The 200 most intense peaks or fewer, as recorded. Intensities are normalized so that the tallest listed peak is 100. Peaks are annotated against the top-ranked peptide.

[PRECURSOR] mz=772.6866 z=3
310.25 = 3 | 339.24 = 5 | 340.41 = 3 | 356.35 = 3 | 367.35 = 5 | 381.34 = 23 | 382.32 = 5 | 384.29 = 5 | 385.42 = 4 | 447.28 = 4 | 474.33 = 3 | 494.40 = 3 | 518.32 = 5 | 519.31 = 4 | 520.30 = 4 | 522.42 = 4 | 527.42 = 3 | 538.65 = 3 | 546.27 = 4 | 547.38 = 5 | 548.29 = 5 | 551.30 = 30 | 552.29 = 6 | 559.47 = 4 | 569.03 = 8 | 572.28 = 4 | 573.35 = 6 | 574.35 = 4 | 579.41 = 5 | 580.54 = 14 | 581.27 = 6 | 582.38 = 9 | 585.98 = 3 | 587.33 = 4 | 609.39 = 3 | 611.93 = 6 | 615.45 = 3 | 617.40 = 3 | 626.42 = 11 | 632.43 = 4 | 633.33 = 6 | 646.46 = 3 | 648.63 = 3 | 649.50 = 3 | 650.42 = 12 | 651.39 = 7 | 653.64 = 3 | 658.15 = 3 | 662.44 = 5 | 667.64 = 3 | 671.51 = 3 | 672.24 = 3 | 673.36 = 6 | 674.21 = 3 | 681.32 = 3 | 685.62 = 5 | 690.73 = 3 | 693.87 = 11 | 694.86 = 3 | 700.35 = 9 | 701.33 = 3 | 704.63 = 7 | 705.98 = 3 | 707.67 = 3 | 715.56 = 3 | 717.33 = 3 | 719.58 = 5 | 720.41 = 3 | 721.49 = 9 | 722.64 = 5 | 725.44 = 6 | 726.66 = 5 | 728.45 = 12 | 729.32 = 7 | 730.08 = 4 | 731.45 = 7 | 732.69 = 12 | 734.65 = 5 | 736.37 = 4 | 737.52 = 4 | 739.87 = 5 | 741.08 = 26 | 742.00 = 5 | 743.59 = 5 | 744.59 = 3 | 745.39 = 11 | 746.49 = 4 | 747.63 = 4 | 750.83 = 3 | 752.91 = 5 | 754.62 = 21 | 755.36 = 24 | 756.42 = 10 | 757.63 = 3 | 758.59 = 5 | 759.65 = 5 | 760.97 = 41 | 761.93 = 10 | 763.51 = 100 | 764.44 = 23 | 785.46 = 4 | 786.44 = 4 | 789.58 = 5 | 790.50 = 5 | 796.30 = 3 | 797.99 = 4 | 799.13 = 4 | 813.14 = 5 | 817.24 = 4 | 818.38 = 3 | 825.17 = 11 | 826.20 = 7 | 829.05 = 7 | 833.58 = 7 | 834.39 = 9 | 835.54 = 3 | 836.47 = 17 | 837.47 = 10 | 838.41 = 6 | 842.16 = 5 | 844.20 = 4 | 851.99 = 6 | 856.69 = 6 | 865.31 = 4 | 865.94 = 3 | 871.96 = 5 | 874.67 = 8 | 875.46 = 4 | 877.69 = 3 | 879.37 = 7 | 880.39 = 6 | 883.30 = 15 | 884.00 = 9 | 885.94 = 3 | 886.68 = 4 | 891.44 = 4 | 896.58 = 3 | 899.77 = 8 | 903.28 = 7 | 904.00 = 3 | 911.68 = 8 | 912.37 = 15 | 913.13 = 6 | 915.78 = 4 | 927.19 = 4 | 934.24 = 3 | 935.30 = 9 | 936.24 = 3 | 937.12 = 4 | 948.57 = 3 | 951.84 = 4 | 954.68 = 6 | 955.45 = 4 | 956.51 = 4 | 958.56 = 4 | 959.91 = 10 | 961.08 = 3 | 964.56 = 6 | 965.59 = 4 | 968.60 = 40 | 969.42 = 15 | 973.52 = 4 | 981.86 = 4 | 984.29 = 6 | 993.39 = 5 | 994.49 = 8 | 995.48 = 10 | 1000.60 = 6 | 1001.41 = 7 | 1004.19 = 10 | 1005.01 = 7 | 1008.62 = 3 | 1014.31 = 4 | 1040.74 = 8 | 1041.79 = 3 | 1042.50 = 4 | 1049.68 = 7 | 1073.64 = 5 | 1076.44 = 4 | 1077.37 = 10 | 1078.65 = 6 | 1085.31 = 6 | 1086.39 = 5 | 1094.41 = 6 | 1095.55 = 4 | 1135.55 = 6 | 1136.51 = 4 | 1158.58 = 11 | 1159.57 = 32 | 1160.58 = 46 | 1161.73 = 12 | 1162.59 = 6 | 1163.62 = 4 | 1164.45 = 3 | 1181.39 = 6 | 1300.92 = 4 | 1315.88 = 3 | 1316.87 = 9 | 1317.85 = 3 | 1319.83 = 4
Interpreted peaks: 310.25: y2; 381.34: y3; 494.40: y4; 551.30: y5; 650.42: y6; 721.49: y7; 836.47: y8; 964.56: y9; 1078.65: y10; 935.30: y18²⁺; 447.28: b4; 518.32: b5; 633.33: b6; 879.37: b8; 993.39: b9; 741.08: b14²⁺; 883.30: b17²⁺; 912.37: b18²⁺; 968.60: b19²⁺; 1004.19: b20²⁺; 582.38: b11-H2O²⁺; 382.32: y3 M+1; 552.29: y5 M+1; 651.39: y6 M+1; 837.47: y8 M+1; 965.59: y9 M+1
What it could be:
1. FALDADMDNTSGNQDAVGIAYK 99%
PTMs: none | Molecular formula: C98H150N26O37S | Precursor error: +0.2 ppm | Matched intensity: 20% | Neutral mass: 2315.038 Da

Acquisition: Organisms in this study: Bathymodiolus thermophilus and Bathymodiolus azoricus. Conditions of this sample: material: gill tissue. The proteins were cleaved with trypsin. Fragment m/z values are accurate only to about 0.5.